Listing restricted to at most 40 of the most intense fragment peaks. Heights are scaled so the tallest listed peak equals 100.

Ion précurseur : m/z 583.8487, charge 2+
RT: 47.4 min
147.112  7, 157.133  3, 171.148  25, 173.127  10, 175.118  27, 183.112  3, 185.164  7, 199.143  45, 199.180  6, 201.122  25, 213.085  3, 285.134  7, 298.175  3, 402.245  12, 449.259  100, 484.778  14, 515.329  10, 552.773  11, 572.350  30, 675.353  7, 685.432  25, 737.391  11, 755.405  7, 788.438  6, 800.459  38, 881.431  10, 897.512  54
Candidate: VVAPN(deam)LGIAVGR
ID confidence: 0.99
Alternatives: none
Modifications: deamidation on N5; Formula: C52H91N15O15; Theoretical neutral mass: 1165.6819 Da; Mass error: +0.8 ppm; Intensity explained: 76%; Cleavages seen: 8 of 11; Neutral mass: 1165.683 Da; Order taken from the database: A9-G11
Ion assignments:
147.112  7 (?), 157.133  3 (?), 171.148  25 (a2), 173.127  10 (?), 175.118  27 (y1), 183.112  3 (?), 185.164  7 (?), 199.143  45 (b2), 199.180  6 (?), 201.122  25 (?), 213.085  3 (internal PN(deam)), 285.134  7 (?), 298.175  3 (?), 402.245  12 (y4), 449.259  100 (y9^2), 484.778  14 (y10^2), 515.329  10 (y5), 552.773  11 (?), 572.350  30 (y6), 675.353  7 (?), 685.432  25 (y7), 737.391  11 (?), 755.405  7 (?), 788.438  6 (?), 800.459  38 (y8), 881.431  10 (?), 897.512  54 (y9)

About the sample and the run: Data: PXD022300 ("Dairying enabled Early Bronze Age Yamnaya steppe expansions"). Enzyme used for proteolysis: trypsin. The instrument was Q Exactive HF.